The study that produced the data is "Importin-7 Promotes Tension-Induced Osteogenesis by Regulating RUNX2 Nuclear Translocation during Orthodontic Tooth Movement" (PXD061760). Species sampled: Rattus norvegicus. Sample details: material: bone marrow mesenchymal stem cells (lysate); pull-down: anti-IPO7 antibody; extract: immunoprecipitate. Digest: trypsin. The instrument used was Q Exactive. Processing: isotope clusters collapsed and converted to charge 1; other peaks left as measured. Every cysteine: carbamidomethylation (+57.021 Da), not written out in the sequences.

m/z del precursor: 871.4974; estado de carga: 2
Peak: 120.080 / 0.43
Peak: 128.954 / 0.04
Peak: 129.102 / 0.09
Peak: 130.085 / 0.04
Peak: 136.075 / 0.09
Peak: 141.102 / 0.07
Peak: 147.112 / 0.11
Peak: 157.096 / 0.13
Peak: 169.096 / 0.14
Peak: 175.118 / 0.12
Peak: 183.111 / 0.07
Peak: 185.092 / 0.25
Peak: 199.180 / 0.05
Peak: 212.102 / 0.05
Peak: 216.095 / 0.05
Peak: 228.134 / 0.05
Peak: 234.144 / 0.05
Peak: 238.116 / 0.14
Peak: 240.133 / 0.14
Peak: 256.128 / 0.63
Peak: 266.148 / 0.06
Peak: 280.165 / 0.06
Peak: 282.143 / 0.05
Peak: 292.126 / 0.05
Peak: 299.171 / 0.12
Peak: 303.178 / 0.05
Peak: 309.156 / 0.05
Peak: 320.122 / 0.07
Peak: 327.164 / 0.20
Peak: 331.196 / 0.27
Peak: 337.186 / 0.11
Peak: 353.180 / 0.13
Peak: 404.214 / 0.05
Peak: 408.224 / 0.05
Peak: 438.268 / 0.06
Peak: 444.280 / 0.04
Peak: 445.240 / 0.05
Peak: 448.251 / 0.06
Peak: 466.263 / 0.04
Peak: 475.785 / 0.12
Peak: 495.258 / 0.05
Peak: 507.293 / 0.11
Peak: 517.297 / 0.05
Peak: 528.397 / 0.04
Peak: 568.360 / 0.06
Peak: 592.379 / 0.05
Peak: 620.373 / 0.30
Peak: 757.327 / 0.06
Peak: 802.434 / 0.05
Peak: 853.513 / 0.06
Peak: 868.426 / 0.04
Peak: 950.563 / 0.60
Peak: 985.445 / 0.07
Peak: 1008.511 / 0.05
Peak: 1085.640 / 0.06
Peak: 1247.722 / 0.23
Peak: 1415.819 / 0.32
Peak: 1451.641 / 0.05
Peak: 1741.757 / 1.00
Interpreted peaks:
b3	256.128
y10	950.563
y15	1415.819
y3	331.196
b2	185.092
y13	1247.722
b4	327.164
int(PA)	169.096
b3-H2O	238.116
int(PAA)	240.133
a2	157.096
int(PAPS)	353.180
y10++	475.785
a4	299.171
y1	147.112
int(PPAAAV)	507.293
int(PAAP)	337.186
y1-H2O	129.102
int(PA-CO)	141.102
int(PAP)	266.148
y9	853.513
a3	228.134
int(PAAPA)	408.224
y2	234.144
b4-H2O	309.156
b6	495.258
int(PAPSL)	466.263
y1-NH3	130.085
y4	444.280
What it could be:
1. SPAAPAPSLPPAAAVLPSK (near certain, 99%)
Modified residues: none
Elemental formula: C80H132N20O23
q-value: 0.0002
Protein's organism: Rattus norvegicus
Residues the ladder does not order: S1-P2, P5-A6, P7-L9, P11-V15